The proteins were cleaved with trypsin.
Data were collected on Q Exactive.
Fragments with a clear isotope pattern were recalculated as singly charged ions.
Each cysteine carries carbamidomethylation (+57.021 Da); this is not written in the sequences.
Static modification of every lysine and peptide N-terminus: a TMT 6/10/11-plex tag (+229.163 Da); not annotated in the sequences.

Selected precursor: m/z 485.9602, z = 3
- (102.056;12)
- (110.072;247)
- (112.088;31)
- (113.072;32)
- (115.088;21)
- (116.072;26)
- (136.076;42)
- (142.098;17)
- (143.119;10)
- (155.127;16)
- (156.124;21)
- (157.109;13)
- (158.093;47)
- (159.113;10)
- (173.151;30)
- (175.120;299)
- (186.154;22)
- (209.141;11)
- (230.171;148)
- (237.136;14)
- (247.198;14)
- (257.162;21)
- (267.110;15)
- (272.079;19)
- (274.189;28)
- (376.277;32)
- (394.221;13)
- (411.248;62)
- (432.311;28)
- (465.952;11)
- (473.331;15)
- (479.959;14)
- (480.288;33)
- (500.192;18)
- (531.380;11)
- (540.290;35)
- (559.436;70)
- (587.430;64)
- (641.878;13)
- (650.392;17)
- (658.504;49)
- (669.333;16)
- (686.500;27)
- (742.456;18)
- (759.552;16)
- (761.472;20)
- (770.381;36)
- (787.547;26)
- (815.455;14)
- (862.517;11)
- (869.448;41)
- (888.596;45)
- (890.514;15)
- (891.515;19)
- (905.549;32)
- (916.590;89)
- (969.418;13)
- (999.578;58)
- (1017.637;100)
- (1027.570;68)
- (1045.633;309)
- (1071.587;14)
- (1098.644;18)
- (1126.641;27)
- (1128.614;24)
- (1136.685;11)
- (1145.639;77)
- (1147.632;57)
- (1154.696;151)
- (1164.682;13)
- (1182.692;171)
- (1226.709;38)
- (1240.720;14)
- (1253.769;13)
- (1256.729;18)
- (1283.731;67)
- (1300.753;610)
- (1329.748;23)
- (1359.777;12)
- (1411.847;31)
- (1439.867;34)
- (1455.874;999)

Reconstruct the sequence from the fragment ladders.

Neutral precursor mass: 1454.859 Da, from m/z 485.9602 at charge 3+.

Stepping through the y ions from the C-terminus, beginning from water plus a proton (19.018):
y1 175.120: +156.102 = R
y2 274.189: +99.069 = V
y3 411.248: +137.059 = H
y4 540.290: +129.042 = E
y5 669.333: +129.043 = E
y6 770.381: +101.048 = T
y7 869.448: +99.067 = V
From the final y ion to the whole peptide (MH+): 586.42 = K(+229.16) with the terminal +229.16

From the N-terminus, the b series, with one proton (1.007) as its origin:
b1 587.430: +586.423 = K(+229.16) with the terminal +229.16
b2 686.500: +99.070 = V
b3 787.547: +101.047 = T
b4 916.590: +129.043 = E
b5 1045.633: +129.043 = E
b6 1182.692: +137.059 = H
Mass difference, last b ion to MH+ minus H2O: 255.16 = maybe R + V; order not shown

Result: KVTEEHVR, 1454.861 Da (calculated).

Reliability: very high
Fragment ions: immonium E 102.056, immonium H 110.072, immonium R-NH3 112.088, y1-H2O 157.109, y1-NH3 158.093, y1 175.120, cleaved tag 230.171, y2-NH3 257.162, y2 274.189, y3-NH3 394.221, y3 411.248, prec-H2O+++ 479.959, prec-NH3+++ 480.288, y4 540.290, a1 559.436, b1 587.430, a2 658.504, y5 669.333, b2 686.500, a3 759.552, y6 770.381, b3 787.547, y7 869.448, a4 888.596, b4 916.590, a5 1017.637, b5 1045.633, a6 1154.696, b6-H2O 1164.682, b6 1182.692, prec 1455.874